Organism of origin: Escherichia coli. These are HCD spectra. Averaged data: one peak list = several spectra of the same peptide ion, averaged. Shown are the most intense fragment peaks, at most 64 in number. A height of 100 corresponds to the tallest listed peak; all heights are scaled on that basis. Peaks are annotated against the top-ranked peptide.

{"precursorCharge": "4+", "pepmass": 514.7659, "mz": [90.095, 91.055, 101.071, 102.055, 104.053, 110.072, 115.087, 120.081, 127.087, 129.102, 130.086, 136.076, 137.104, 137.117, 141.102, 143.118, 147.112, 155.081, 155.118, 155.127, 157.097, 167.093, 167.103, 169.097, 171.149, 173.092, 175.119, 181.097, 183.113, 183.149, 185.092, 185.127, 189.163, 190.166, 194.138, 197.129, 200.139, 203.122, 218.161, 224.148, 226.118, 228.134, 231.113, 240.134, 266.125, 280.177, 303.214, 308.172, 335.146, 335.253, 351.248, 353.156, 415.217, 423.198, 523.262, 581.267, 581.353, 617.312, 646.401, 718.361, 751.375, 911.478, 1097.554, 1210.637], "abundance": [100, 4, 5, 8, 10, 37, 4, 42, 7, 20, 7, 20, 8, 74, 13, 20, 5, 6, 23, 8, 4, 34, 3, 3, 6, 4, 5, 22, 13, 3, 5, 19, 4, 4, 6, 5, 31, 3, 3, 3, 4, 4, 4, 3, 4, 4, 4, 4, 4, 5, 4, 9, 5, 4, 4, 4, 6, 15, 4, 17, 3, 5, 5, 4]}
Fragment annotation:
imm. E: 102.055
imm. H: 110.072
y1-H2O: 129.102
y1-NH3: 130.086
imm. Y: 136.076
y1: 147.112
y2-H2O: 200.139
y7(3+): 240.134
y7: 718.361
y18(2+): 911.478
ID: YAEIADHLGLSAPGDRTAAK
Posterior probability: 60%